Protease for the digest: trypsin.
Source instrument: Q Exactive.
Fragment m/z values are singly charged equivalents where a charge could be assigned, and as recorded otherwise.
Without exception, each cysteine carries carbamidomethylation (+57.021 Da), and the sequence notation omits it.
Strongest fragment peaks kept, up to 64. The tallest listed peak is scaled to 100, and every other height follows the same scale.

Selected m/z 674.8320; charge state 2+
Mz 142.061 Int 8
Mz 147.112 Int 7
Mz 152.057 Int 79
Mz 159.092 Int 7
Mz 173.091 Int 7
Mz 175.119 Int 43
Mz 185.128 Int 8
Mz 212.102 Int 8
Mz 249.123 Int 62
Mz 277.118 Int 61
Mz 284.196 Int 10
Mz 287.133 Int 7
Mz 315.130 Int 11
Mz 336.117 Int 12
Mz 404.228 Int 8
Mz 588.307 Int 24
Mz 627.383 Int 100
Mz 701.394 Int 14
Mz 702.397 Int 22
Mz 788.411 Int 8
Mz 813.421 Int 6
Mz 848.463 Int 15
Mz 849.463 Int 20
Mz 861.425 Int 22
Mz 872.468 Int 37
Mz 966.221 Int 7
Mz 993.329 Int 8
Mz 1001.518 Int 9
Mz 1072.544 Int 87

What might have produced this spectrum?
1) FEAENMPEILR 99%

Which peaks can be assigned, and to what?
175.119 = y1 | 249.123 = a2 | 277.118 = b2 | 315.130 = internal AEN | 627.383 = y5 | 872.468 = y7 | 1072.544 = y9

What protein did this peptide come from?
RNA helicase (let-355, O01598), residues 518 to 528.

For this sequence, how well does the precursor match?
The calculated value is m/z 674.8319, and the resulting error is +0.1 ppm.